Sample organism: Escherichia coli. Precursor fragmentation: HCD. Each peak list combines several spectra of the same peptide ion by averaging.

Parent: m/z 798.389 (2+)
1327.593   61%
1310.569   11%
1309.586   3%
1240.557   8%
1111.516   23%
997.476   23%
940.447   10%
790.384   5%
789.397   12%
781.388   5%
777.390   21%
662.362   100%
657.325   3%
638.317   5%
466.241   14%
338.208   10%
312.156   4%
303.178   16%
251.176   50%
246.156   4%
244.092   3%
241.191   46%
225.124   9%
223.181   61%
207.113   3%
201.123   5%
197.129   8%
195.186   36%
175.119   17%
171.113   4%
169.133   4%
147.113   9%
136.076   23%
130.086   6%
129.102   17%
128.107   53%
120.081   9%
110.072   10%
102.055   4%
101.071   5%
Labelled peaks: 175.119 [y1 +R]; 246.156 [y2 +A]; 303.178 [y3 +G]; 466.241 [y4 +Y]; 662.362 [y6 +PV]; 777.390 [y7 +D]; 940.447 [y8 +Y]; 997.476 [y9 +G]; 1111.516 [y10 +N]; 1240.557 [y11 +E]; 1327.593 [y12 +S]; 1309.586 [y12-H2O]; 1310.569 [y12-NH3]; 251.176 [b2-H2O]; 338.208 [b3-H2O]; 638.317 [b6-H2O]; 128.107 [a1]; 241.191 [a2]; 169.133 [internal-PV-CO]; 197.129 [internal-PV]; 201.123 [internal-LS]; 244.092 [internal-EN]; 312.156 [internal-DPV]; 102.055 [immonium E]; 136.076 [immonium Y]
Peptide call: (ac)-LLSENGYDPVYGAR (0.99)
Mods: acetylation on the N-terminus
Molecular formula: C71H106N18O24
Calculated mass: 1594.7627 Da
Bond coverage: 11 of 13
Protein: Chaperone protein ClpB (clpB, P63284)
Location: 802-815
Organism: Escherichia coli
Stretches of unproven order: L1-L2, P9-V10